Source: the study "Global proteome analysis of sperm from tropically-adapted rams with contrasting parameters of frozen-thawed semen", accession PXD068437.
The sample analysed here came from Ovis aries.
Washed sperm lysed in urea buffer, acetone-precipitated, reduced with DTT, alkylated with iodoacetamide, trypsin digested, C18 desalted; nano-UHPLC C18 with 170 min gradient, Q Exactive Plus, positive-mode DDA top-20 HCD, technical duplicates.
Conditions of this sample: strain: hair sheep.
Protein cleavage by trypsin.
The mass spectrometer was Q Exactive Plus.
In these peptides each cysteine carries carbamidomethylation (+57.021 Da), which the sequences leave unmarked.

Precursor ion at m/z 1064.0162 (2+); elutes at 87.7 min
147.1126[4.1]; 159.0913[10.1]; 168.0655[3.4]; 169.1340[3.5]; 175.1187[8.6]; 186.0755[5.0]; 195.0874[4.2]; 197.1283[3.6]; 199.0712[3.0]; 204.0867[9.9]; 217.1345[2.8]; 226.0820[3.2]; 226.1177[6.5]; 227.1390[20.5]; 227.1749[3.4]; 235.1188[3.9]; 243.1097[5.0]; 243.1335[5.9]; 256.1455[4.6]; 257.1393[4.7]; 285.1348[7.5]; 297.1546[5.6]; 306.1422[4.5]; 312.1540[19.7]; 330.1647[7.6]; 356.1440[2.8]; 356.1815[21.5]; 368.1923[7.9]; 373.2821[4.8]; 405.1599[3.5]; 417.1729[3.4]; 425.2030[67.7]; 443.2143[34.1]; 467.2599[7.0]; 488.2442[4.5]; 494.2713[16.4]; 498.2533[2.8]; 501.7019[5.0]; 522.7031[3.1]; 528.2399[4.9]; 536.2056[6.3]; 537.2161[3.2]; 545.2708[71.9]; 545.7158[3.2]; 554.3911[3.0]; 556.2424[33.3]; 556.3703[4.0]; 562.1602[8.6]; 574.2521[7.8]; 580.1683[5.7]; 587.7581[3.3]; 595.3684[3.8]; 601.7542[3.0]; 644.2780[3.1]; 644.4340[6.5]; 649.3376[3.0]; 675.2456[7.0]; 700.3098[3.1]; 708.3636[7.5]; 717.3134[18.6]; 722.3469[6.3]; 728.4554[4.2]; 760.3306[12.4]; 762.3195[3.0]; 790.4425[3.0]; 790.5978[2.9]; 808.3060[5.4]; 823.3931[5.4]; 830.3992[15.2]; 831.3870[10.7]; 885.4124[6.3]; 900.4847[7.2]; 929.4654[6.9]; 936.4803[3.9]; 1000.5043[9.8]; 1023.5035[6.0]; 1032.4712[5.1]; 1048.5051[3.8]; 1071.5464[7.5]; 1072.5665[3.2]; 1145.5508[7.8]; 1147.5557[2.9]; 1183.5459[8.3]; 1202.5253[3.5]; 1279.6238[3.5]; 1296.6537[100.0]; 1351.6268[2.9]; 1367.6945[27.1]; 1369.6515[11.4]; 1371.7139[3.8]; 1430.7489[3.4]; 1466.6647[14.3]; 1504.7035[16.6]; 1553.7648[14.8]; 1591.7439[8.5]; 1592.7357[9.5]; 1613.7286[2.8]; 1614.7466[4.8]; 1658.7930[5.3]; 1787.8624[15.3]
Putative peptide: (+42.01)-ALESMWAPQAAVIGDGPSER (confidence 99%)
Modifications: acetylation on the N-terminus
Intensity explained: 59%
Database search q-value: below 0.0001
Organism: Ovis aries
Precursor neutral mass: 2126.018 Da
Order taken from the database: A1-L2, P8-Q9, G14-D15, P17-E19
Annotated peaks:
- 159.0913: imm. W
- 175.1187: y1
- 226.1177: int. PQ
- 227.1390: b2
- 243.1335: int. LE
- 297.1546: int. APQ
- 312.1540: int. LES-H2O
- 330.1647: int. LES
- 356.1815: b3
- 368.1923: int. APQA
- 405.1599: int. SMW
- 425.2030: b4-H2O
- 443.2143: b4
- 467.2599: int. PQAAV
- 488.2442: y4
- 528.2399: y5-NH3
- 545.2708: y5
- 556.2424: b5-H2O
- 574.2521: b5
- 717.3134: y7
- 760.3306: b6
- 830.3992: y8
- 929.4654: y9
- 1000.5043: y10
- 1071.5464: y11
- 1279.6238: b12-H2O
- 1296.6537: y13
- 1367.6945: y14
- 1553.7648: y15